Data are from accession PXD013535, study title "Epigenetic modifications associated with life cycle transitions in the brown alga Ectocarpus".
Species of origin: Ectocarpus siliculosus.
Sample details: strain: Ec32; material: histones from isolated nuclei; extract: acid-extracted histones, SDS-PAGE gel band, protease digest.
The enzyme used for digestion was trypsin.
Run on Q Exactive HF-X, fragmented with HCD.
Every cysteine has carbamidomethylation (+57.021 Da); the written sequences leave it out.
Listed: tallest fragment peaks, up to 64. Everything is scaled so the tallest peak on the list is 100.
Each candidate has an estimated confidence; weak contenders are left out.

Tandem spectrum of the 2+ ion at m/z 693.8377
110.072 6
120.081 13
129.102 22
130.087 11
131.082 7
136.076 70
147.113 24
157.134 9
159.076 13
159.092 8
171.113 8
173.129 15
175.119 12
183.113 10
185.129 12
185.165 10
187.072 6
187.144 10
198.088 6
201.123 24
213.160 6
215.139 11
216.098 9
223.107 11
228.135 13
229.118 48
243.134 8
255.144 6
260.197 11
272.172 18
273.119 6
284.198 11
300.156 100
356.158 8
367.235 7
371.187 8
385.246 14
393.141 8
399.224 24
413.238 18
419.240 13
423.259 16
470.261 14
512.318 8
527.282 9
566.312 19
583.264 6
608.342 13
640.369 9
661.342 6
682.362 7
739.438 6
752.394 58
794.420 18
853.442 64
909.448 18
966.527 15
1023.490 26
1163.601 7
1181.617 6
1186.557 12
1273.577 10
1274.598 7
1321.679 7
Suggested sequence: LSYNDVEFFPR (99%)
PTMs: none; Theoretical neutral mass: 1385.6616 Da; Precursor mass error: -0.5 ppm; Share of listed intensity explained: 29%; Neutral mass: 1385.661 Da; Order not shown by the fragments: V6-E7
Ion assignments: {"120.081": "immonium F", "136.076": "immonium Y", "173.129": "a2", "175.119": "y1", "183.113": "b2-H2O", "201.123": "b2", "255.144": "y2-NH3", "272.172": "y2", "393.141": "internal YND", "419.240": "y3", "566.312": "y4", "794.420": "y6", "909.448": "y7", "1023.490": "y8", "1186.557": "y9", "1273.577": "y10"}
Probably co-isolated: IDALVAGVGTGGTLTGSGQYLK [z=3] - y1 147.113, b2 229.118, y2 260.197, b3 300.156, b4 413.238, y3 423.259, y5 608.342, b7 640.369, b8 739.438, y7 752.394, y8 853.442, y9 966.527, y12 1181.617